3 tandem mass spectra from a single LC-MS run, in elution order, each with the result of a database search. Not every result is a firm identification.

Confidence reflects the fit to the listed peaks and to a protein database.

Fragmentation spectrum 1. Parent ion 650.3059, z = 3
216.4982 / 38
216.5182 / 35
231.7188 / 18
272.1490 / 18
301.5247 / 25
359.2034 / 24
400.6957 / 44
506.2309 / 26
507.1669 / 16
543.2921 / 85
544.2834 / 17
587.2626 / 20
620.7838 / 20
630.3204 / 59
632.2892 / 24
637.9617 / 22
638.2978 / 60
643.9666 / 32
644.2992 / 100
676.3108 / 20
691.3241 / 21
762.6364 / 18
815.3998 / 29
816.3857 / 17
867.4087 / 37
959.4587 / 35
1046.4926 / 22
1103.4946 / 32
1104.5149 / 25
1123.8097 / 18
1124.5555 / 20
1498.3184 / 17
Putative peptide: unidentified

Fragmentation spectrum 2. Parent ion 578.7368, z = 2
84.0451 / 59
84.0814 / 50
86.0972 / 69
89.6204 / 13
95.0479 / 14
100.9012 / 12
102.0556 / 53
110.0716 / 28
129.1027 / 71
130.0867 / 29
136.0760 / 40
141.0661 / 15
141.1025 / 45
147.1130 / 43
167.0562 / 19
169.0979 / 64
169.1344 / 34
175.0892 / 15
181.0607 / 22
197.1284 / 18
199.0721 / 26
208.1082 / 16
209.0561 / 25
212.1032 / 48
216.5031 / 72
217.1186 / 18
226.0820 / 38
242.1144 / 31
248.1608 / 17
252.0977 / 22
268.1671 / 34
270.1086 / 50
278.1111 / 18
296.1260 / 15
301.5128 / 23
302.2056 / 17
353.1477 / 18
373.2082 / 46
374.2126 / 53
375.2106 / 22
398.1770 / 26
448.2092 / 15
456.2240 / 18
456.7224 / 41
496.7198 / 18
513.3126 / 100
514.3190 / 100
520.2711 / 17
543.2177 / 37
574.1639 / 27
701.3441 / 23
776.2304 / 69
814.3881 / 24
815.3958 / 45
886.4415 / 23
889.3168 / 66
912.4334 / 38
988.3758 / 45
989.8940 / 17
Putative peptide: none found

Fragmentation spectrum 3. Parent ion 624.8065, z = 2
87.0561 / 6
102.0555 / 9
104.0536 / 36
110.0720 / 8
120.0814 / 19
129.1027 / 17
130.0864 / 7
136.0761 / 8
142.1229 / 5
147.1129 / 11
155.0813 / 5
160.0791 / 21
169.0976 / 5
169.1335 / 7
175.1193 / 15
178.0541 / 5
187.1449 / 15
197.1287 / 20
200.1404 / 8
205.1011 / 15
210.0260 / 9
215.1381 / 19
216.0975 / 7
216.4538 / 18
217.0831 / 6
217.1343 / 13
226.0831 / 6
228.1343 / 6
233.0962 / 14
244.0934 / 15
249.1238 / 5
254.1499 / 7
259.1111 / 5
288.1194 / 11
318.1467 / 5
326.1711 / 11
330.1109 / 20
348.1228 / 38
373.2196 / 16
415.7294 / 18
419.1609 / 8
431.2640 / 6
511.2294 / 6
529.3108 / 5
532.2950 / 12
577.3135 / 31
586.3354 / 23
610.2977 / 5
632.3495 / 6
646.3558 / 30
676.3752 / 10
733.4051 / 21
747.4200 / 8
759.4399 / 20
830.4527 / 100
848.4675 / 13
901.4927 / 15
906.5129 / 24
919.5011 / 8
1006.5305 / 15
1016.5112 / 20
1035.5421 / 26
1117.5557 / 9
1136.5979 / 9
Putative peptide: not identified

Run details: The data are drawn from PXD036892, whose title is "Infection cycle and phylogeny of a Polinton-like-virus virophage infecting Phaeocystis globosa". The study isolates and characterises a virophage (PgVV-14T) that co-infects the alga Phaeocystis globosa together with the giant virus PgV-14T. Proteomics was done on purified viral particles, a virophage-only lysate, and infected versus control cells at early, middle and late infection (4, 6 and 8 h). Experimental condition: method: Q Exactive HF. For digestion, trypsin was used. Fragmentation by HCD.